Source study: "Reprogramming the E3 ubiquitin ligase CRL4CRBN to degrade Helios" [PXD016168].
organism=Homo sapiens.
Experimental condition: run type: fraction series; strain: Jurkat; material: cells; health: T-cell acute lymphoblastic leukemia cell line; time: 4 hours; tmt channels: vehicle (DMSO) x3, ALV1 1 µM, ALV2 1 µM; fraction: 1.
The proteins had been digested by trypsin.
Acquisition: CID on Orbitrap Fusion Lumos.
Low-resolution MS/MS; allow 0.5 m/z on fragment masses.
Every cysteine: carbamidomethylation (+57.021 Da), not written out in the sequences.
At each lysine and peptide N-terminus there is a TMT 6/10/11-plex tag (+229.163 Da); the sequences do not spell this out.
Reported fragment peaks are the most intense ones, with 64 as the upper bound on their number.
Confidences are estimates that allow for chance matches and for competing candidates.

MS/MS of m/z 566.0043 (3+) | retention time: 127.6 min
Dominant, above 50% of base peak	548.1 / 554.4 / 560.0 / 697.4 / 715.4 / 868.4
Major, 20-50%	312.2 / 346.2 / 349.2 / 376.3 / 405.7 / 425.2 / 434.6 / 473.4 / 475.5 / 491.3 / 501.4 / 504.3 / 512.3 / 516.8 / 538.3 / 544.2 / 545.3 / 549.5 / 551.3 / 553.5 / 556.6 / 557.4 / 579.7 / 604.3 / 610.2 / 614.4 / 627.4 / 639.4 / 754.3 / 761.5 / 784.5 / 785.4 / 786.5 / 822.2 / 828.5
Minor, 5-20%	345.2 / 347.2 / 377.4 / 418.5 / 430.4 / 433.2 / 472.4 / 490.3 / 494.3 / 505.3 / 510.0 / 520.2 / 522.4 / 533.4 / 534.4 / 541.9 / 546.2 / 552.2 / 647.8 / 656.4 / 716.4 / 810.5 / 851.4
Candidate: IASLTLNDTLLHR
Match confidence: 99%
Calculated mass: 1694.9882 Da
Mass error: +1.7 ppm
Share of listed intensity explained: 42%
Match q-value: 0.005
Source protein: Calpain-1 catalytic subunit (CAPN1, P07384)
Residues the ladder does not order: I1-S3
Fragment ions: y2 (312.2) | y3 (425.2) | y7++ (434.6) | y8++ (491.3) | b3 (501.4) | y4 (538.3) | y9++ (541.9) | parent-H2O+++ (560.0) | b4 (614.4) | b10-H2O++ (627.4) | y5 (639.4) | b5-H2O (697.4) | b5 (715.4) | b5 isotope (716.4) | y6 (754.3) | b12++ (761.5) | b6-H2O (810.5) | b6 (828.5) | y7 (868.4)